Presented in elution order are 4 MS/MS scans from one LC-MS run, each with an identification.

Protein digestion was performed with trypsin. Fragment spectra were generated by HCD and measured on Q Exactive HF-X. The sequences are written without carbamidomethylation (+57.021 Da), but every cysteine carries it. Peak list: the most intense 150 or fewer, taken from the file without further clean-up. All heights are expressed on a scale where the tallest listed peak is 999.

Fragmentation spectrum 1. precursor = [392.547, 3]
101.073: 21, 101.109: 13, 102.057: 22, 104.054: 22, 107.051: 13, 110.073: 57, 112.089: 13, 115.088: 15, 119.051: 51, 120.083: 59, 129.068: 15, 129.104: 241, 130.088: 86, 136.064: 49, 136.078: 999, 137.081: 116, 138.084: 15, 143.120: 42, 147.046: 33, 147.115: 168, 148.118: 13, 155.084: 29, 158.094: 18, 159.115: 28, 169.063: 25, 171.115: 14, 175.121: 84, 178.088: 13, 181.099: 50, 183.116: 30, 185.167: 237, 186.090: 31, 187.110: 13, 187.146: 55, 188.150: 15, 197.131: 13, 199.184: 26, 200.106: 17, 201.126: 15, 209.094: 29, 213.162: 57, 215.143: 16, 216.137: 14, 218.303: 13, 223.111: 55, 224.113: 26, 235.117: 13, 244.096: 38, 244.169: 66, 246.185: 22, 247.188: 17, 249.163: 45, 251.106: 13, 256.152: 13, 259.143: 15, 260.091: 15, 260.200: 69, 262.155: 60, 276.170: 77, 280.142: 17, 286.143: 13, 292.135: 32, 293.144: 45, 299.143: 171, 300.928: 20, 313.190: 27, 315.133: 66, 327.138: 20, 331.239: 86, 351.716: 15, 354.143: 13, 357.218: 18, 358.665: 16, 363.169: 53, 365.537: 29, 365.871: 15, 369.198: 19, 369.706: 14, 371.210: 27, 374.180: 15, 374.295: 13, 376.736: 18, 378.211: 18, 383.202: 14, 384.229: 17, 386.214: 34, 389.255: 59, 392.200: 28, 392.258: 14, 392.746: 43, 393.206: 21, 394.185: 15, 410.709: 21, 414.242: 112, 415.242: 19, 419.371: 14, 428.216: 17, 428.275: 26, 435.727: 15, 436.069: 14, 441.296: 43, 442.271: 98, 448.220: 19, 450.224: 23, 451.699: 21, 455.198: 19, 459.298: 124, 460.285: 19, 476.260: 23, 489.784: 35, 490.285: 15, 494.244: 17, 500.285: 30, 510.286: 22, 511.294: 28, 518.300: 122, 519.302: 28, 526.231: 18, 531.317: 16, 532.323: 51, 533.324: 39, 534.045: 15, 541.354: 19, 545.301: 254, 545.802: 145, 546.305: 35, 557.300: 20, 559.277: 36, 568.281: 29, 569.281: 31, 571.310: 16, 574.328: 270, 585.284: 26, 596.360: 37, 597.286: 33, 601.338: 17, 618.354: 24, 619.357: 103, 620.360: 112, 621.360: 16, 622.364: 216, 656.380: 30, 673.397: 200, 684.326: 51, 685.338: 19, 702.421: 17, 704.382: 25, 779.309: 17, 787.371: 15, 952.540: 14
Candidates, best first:
* KLDGPM[Oxidation]EITR - very likely, 90%
Ions assigned:
101.109,a1
102.057,E immonium
104.054,M immonium
112.089,R-NH3 immonium
158.094,y1-NH3
175.121,y1
256.152,b5^2
259.143,y2-NH3
276.170,y2
357.218,b3
371.210,prec-CH4SO^3
389.255,y3
414.242,b4
415.242,b4+i
500.285,y4-H2O
511.294,b5
518.300,y4
519.302,y4+i
601.338,y5-CH4SO
787.371,b7

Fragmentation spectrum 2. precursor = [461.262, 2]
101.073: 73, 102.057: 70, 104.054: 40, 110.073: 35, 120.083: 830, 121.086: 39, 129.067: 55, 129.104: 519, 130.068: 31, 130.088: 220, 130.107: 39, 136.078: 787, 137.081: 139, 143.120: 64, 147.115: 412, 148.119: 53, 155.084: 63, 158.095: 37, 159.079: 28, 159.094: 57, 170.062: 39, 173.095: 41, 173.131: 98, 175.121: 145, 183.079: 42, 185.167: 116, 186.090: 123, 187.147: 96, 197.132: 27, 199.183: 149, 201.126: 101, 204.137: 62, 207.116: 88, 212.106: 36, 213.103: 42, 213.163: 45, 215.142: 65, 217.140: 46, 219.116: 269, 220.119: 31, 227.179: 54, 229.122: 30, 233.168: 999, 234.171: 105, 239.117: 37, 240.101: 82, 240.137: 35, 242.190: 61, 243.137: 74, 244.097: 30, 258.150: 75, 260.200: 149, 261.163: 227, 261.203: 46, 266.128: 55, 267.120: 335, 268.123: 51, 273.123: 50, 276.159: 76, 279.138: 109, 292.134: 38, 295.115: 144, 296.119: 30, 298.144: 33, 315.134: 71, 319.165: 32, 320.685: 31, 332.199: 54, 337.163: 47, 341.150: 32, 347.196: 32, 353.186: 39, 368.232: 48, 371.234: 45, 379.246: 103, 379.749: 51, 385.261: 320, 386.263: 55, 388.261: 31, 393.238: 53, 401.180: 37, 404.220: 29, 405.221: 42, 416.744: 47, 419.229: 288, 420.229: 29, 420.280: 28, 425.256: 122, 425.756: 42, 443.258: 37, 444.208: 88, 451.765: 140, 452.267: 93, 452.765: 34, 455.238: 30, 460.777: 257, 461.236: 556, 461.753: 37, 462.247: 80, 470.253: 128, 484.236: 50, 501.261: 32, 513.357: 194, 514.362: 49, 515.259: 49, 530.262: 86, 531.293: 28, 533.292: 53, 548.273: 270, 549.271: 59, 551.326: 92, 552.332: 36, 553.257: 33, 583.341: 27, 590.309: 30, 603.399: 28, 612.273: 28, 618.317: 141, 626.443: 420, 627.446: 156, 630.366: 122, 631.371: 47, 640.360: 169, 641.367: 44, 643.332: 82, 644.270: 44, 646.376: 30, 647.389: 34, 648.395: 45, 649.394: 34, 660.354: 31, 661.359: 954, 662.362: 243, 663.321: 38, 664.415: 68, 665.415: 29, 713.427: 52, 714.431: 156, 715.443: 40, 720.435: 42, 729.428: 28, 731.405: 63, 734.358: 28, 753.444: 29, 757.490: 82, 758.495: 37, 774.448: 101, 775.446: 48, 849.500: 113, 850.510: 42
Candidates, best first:
* FIIESGQK - near certain, 99%
Ions assigned:
101.073,Q immonium
102.057,E immonium
120.083,F immonium
121.086,F immonium+i
129.104,y1-H2O
130.088,y1-NH3
130.107,y1-H2O+i
147.115,y1
148.119,y1+i
233.168,a2
234.171,a2+i
258.150,y2-NH3
261.163,b2
266.128,y5-NH3^2
273.123,int(SGQ)
332.199,y3
419.229,y4
420.229,y4+i
443.258,int(IIES)
530.262,y5-H2O
548.273,y5
661.359,y6
662.362,y6+i
774.448,y7
775.446,y7+i
Further peaks fit a co-eluting peptide: YMLKPLR [z=2] - y1 175.121, b2 295.115, y3 385.261, y4 513.357, y5 626.443, y6 757.490

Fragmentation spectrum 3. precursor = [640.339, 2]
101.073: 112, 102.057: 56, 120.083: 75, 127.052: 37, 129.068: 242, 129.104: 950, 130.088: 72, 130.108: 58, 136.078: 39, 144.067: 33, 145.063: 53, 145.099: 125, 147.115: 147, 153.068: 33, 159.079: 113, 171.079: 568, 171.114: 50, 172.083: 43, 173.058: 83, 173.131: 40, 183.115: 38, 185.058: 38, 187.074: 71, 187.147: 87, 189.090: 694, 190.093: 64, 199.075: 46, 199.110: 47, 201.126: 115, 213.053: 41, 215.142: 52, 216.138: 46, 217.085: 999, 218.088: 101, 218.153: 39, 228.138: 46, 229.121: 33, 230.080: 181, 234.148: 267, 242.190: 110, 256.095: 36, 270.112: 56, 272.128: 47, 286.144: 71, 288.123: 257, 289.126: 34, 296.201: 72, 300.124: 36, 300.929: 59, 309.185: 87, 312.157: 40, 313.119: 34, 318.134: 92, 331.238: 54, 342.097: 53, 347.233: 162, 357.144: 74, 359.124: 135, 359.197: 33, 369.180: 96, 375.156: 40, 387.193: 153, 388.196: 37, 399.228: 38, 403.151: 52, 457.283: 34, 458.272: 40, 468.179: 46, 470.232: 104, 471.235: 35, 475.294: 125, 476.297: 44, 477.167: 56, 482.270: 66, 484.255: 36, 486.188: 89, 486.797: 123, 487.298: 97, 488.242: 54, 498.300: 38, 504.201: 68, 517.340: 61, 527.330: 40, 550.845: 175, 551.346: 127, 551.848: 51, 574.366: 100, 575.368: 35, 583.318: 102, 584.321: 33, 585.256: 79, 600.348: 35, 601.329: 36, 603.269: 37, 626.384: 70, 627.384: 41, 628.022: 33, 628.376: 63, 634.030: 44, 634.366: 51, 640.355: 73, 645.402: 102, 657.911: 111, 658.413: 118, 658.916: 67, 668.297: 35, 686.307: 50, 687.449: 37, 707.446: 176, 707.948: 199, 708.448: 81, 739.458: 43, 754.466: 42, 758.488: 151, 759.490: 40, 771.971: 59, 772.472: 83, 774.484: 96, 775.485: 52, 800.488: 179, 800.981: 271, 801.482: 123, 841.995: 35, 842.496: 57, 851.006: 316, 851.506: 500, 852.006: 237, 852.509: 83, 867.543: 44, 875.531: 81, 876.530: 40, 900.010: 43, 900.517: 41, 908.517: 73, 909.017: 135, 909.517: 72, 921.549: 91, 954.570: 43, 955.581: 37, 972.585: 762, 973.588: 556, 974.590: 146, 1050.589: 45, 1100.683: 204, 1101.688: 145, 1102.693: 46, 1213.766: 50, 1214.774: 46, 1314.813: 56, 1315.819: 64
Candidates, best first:
* DNEYIQSVLAK - very likely, 90%
Ions assigned:
101.073,Q immonium
102.057,E immonium
129.104,y1-H2O
130.088,y1-NH3
130.108,y1-H2O+i
136.078,Y immonium
147.115,y1
201.126,y2-NH3
213.053,b2-NH3
218.153,y2
230.080,b2
331.238,y3
342.097,b3-NH3
359.124,b3
517.340,y5
628.376,y6-NH3
645.402,y6
758.488,y7
759.490,y7+i
921.549,y8
1050.589,y9

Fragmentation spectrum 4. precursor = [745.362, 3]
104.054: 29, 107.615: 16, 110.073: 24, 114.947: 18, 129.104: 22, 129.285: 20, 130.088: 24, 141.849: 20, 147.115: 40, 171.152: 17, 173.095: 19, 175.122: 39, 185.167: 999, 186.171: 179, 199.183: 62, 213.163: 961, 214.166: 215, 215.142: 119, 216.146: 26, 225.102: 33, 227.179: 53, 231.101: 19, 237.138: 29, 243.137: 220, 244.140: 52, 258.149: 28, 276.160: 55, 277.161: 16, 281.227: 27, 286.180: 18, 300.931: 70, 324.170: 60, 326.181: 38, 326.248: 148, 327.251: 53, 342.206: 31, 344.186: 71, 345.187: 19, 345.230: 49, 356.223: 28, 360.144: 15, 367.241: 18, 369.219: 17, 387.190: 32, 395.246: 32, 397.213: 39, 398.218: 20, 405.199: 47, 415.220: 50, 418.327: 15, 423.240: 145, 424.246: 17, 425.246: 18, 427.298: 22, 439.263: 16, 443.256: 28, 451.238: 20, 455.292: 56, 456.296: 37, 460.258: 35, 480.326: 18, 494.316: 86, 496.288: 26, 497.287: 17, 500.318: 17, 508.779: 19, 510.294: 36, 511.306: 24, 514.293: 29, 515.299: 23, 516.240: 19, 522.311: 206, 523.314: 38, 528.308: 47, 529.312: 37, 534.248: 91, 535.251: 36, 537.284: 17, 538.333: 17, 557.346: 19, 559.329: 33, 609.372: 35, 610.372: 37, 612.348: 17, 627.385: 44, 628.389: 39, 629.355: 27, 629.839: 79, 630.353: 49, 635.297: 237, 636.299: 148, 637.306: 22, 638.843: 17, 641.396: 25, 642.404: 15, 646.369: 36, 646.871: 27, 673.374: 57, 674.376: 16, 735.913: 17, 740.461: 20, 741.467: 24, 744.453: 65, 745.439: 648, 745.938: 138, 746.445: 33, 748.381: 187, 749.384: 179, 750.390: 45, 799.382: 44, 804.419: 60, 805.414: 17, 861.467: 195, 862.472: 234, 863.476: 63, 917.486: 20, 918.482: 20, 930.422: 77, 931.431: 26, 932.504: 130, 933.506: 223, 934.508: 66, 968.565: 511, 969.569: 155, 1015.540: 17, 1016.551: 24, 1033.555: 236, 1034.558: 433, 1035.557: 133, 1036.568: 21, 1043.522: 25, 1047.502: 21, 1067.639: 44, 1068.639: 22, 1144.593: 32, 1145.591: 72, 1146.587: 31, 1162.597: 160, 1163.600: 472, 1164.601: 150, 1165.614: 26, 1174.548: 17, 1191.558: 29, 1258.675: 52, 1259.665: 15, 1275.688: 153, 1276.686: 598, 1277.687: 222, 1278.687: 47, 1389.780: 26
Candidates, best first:
* SNVHVDFMIGSNEMNVDGIR - very likely, 90%
Ions assigned:
104.054,M immonium
110.073,H immonium
175.122,y1
345.230,y3
460.258,y4
537.284,b5
559.329,y5
635.297,b6-NH3
636.299,b6-NH3+i
637.306,b6-NH3+2i
673.374,y6
674.376,y6+i
799.382,b7
804.419,y7
930.422,b8
931.431,b8+i
1043.522,b9
1047.502,y9
1174.548,y11-NH3
1191.558,y11
Further peaks fit a co-eluting peptide: VIIETALLTEEEK [z=2] - y1 147.115, b2 213.163, y2 276.160, b3 326.248, b4 455.292, y4 534.248, b6 627.385, b7 740.461, y6 748.381, y7 861.467, y8 932.504, y9 1033.555, y10 1162.597, y11 1275.688